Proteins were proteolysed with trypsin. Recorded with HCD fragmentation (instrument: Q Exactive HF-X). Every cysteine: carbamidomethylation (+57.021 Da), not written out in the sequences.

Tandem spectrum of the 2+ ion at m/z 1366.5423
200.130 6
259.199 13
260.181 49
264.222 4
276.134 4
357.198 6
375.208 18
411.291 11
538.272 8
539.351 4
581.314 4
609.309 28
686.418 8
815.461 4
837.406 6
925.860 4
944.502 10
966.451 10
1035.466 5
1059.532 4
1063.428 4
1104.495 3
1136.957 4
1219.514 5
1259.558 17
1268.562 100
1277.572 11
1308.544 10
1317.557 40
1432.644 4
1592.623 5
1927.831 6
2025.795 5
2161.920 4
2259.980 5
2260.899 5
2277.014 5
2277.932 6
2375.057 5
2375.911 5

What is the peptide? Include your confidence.
R[+6.0201]PDYAPMES[+79.9663]S[+79.9663]DEEDEEFQFIK[+4.0251] (prob. 99%)

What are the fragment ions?
260.181  b2
1317.557  precursor-H3PO4(2+)
609.309  b5
375.208  b3
411.291  y3
944.502  y7
966.451  b8
538.272  b4
686.418  y5
837.406  b7
357.198  b3-H2O
1035.466  b9-H3PO4
2025.795  y16-H3PO4
539.351  y4
581.314  a5
264.222  y2
1432.644  y11
1059.532  y8
276.134  internal FQ
815.461  y6